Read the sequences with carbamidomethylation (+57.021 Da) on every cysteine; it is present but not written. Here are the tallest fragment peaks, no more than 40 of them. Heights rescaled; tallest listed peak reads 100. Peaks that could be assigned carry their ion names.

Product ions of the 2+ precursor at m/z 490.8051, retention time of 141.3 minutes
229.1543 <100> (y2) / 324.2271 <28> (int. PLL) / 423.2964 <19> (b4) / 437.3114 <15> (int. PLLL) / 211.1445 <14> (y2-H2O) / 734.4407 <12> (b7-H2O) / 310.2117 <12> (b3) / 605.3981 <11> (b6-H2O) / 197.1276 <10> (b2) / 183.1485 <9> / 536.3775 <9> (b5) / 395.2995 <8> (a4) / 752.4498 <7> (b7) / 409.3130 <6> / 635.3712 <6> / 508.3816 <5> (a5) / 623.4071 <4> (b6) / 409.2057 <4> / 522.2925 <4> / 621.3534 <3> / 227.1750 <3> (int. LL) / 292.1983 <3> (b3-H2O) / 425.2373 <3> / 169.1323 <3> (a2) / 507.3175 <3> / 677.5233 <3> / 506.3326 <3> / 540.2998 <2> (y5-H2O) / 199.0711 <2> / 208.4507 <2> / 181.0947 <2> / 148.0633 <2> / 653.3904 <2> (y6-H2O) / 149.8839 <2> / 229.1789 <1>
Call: VPLLLSEPI - firm, 99%
PTMs: none; Mass error: +0.3 ppm; Backbone bonds with an ion: 6 of 8; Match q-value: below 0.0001; Source protein: Apolipoprotein B-100 (APOB, P04114); Protein positions: 2026-2034; Taxon: Homo sapiens; Observed mass: 979.596 Da; Specificity: one end was not made by the enzyme; Order taken from the database: V1-P2, P8-I9

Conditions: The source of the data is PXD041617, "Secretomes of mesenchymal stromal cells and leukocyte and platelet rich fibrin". Biological source: Homo sapiens. Sample details: material: L-PRF conditioned medium; extract: conditioned medium, 3 kDa ultrafiltration. Peptides were generated by digestion with trypsin. Data were collected with HCD fragmentation on LTQ Orbitrap Elite.